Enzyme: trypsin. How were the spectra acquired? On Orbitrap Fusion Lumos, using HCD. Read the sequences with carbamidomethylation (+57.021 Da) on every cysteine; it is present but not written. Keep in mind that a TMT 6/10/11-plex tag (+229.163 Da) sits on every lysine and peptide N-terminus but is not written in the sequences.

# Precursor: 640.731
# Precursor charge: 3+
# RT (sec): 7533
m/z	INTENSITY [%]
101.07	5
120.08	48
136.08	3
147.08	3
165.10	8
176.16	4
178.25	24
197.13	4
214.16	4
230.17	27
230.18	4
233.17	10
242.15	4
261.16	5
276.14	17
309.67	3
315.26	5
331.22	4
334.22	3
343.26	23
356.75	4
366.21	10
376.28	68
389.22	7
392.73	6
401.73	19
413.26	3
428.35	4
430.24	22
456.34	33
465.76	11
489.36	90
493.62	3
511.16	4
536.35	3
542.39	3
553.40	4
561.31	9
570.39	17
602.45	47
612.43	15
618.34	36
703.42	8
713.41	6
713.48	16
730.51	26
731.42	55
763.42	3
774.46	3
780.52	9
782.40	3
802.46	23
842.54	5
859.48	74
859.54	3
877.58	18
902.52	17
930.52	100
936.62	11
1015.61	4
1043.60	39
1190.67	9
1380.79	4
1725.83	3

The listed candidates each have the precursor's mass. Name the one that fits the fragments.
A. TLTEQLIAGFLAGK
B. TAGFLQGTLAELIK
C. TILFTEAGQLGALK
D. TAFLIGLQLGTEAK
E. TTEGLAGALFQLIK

E, namely TTEGLAGALFQLIK. A count of matched b and y ions gives 3 for A, 4 for B, 5 for C, 2 for D and 14 for E.

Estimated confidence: 99%
Peak labels: 376.28 y_1, 489.36 y_2, 602.45 y_3, 730.51 y_4, 877.58 y_5, 331.22 b_1, 561.31 b_3, 618.34 b_4, 731.42 b_5, 802.46 b_6, 859.48 b_7, 930.52 b_8, 1043.60 b_9, 1190.67 b_10, 713.48 y_4-NH3, 713.41 b_5-H2O, 703.42 a_5, 774.46 a_6, 902.52 a_8, 1015.61 a_9, 214.16 int. QL-CO, 233.17 int. LF-CO, 242.15 int. QL, 261.16 int. LF, 276.14 int. FQ, 389.22 int. LFQ, 101.07 imm Q, 120.08 imm F, 230.17 whole tag